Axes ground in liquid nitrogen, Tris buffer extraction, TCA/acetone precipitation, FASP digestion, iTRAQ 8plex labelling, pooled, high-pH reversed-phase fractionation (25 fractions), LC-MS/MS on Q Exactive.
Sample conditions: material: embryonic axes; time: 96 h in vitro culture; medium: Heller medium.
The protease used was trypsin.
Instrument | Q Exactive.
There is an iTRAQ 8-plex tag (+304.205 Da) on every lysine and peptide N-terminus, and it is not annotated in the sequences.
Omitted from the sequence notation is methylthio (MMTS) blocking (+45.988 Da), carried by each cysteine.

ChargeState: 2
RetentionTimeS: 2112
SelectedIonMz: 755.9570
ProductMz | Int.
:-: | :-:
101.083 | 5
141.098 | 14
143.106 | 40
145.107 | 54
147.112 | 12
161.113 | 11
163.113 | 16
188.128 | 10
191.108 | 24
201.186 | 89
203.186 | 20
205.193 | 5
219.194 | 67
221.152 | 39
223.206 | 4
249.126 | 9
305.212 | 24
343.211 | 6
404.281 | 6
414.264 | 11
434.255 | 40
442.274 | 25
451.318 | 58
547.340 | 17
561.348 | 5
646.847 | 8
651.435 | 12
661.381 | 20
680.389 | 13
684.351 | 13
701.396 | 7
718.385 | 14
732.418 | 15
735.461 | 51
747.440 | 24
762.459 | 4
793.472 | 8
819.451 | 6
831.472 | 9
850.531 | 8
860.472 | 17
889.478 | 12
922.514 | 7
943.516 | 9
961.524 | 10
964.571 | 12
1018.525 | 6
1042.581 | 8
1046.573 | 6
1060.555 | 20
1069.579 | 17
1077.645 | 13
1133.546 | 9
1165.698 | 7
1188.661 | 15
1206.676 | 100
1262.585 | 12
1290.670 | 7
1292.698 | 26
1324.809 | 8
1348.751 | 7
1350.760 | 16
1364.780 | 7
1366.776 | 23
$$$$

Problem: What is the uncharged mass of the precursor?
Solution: 1509.899 Da, which is the difference m/z − 1.00728 multiplied by 2.

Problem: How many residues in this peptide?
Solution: 8 residues long.

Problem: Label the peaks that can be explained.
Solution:
305.212  intact tag
434.255  b1
451.318  y1
547.340  b2
651.435  y3
661.381  b3
732.418  b4
747.440  p-NH3^2+
762.459  y4-NH3
850.531  y5
860.472  b5
943.516  b6-H2O
961.524  b6
964.571  y6
1042.581  b7-H2O
1077.645  y7

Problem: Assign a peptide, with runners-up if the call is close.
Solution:
1. ELNAQTVK	0.99
Another precursor seems to contribute: HFEIGGDK (2+, m/z 755.93): y4 680.389, b3 718.385, y5 793.472, y6 922.514, y7 1069.579